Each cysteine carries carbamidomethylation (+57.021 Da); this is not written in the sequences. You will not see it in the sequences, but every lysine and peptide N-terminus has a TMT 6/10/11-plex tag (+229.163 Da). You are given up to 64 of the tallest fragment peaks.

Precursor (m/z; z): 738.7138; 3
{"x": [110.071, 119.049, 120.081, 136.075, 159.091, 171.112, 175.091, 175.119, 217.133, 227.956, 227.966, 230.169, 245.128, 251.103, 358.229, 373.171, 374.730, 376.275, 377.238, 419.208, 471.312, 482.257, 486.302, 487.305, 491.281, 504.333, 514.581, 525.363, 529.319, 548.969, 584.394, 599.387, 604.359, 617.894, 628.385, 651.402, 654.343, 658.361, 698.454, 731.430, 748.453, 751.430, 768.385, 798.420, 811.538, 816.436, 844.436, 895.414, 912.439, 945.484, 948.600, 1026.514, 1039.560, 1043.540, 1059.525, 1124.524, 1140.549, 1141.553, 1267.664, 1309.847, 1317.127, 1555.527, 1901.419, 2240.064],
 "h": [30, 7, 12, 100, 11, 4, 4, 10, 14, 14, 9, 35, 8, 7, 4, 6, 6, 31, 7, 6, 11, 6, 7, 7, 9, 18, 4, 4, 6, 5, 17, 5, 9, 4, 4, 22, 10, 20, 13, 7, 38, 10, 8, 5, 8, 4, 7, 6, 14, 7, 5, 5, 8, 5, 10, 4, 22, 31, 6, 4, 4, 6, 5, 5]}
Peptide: FNYNSGLDYYPFQK
Match confidence: confident
Not ruled out: none
PTMs: only the fixed ones; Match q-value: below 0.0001; Organism: Drosophila melanogaster
Annotated peaks:
376.275 y1+
504.333 y2+
651.402 y3+
748.453 y4+
374.730 y4++
377.238 b1+
491.281 b2+
654.343 b3+
768.385 b4+
912.439 b6+
1140.549 b8+
487.305 y2-NH3+
731.430 y4-NH3+
895.414 b6-NH3+
171.112 int. GL
217.133 int. PF-CO
245.128 int. PF
373.171 int. SGLD
120.081 immonium F
136.075 immonium Y
230.169 intact tag
1141.553 b8+ iso1

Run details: The sample was prepared from Drosophila melanogaster. Enzymatic digestion was performed using trypsin. Tandem mass spectra were obtained on Orbitrap Fusion by means of HCD fragmentation.